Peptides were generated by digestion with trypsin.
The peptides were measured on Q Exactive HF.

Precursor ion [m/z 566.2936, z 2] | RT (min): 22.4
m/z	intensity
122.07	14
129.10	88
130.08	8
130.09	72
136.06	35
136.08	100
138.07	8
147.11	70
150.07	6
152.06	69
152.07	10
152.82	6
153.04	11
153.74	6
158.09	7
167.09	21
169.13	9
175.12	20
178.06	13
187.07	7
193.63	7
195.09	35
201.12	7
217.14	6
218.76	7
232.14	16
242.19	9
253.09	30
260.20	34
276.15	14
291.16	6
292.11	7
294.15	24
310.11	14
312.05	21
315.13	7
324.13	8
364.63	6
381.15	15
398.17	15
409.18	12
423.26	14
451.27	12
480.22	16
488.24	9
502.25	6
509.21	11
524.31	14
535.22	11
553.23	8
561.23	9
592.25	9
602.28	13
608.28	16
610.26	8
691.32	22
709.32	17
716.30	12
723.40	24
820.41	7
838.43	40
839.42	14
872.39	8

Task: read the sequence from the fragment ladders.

A precursor at m/z 566.2936 with charge 2+ means a neutral mass of 1130.573 Da.

The y series is read from the C-terminus and starts from water plus a proton (19.018):
y1 147.11: +128.09 = K
y2 260.20: +113.09 = L/I
y3 423.26: +163.06 = Y
y4 524.31: +101.05 = T
y6 723.40: +199.09 = tentatively A + Q, order unknown
y7 838.43: +115.03 = D
Taking the last y ion from MH+ leaves 293.15 = tentatively H + R, order unknown

b series from the N-terminal end, starting value H+ (1.007):
b? 294.15: +293.14 = tentatively H + R, order unknown
b? 409.18: +115.03 = D
b? 480.22: +71.04 = A
b? 608.28: +128.06 = Q
b? 709.32: +101.04 = T
b? 872.39: +163.07 = Y
Final b -> MH+ less water: 241.18 = tentatively K + L/I, order unknown

Partial sequence: {293.14}DAQTYLK. L is written for L/I.

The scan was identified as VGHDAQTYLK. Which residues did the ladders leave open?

293.14: VGH, 293.149 by calculation
The peptide's calculated mass is 1130.572 Da.

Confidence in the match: secure
Assigned peaks: 136.08 Y immonium, 129.10 a2, 130.09 y1-NH3, 147.11 y1, 838.43 y7, 195.09 int. GH, 260.20 y2, 253.09 int. HD, 294.15 b3, 723.40 y6, 691.32 b7-H2O, 167.09 int. GH-CO, 709.32 b7, 480.22 b5, 608.28 b6, 381.15 int. GHDA, 423.26 y3, 524.31 y4, 310.11 int. GHD, 276.15 b3-H2O, 409.18 b4, 488.24 y8++, 242.19 y2-H2O, 872.39 b8, 324.13 int. HDA, 315.13 int. DAQ, 820.41 y7-H2O, 187.07 int. DA